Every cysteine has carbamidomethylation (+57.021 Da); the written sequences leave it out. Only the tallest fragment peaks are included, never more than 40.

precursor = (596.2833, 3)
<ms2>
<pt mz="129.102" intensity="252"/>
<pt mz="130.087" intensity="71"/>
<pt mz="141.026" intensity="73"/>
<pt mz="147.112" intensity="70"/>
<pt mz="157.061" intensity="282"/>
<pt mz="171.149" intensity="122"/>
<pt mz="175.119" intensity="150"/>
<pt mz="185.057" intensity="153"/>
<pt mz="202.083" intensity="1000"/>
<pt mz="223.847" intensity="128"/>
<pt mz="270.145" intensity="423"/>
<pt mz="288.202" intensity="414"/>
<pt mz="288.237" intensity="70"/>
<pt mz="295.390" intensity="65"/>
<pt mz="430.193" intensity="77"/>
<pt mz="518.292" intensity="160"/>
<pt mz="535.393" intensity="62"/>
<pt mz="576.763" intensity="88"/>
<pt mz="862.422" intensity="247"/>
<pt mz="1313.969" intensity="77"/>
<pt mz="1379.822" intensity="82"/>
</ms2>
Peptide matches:
  SNLDPFNHQTDTELR	very likely, 90%
Modified residues: none
Elemental formula: C75H115N23O28
Monoisotopic mass: 1785.8282 Da
Intensity explained: 54%
Protein's organism: Sordaria macrospora
Residues the ladder does not order: S1-N2, L3-D4, P5-H8, Q9-D11, T12-E13
Fragment matches: 175.119: y1, 185.057: b2-NH3, 202.083: b2, 288.202: y2, 430.193: b4, 518.292: y4, 862.422: y7

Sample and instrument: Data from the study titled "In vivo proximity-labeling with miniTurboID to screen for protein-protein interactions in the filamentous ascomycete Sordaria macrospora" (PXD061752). The sample under study is from Sordaria macrospora. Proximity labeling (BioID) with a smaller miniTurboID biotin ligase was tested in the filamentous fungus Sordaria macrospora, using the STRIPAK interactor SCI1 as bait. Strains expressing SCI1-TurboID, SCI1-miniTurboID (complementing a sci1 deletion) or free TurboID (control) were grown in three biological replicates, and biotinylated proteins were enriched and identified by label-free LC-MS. The digest was prepared with trypsin. Note that the instrument was Q Exactive HF. Peaks come from MaxQuant's processed lists, in which most multiply charged fragments are given as 1+.